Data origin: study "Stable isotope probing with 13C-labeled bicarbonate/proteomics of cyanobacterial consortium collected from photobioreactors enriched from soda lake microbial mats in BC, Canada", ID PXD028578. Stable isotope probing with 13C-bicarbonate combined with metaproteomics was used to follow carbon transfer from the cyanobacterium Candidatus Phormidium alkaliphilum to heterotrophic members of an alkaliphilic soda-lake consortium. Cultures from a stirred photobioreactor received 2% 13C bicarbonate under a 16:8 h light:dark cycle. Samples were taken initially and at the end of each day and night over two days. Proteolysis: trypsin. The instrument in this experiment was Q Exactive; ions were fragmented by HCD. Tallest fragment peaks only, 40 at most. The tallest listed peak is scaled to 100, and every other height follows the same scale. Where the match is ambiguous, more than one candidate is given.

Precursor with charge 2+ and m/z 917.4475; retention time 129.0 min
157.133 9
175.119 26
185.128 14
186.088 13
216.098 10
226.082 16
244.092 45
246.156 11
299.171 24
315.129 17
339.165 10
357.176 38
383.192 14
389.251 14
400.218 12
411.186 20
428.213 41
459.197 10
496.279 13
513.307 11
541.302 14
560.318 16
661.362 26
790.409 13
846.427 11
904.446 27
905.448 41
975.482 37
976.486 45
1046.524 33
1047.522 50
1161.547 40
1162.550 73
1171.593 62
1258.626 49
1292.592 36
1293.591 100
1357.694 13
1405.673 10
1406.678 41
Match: GAFGGSVSPEVTQEIEAR, 0.90
Molecular formula: C78H124N22O29
Mass error: -5.5 ppm
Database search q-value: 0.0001
Assignments: y1 (175.119), y2 (246.156), b6-18 (459.197), y7 (846.427), y10 (1171.593), y11 (1258.626), y12 (1357.694)
Probably co-isolated: LANELMDAANETGNTIR, charge 2, m/z 916.94; its peaks: b2 (185.128), b3 (299.171), y3 (389.251), b4 (428.213), y5 (560.318), y6 (661.362), y7 (790.409), y8 (904.446), y9 (975.482), y10 (1046.524), y11 (1161.547), y12 (1292.592), y13 (1405.673)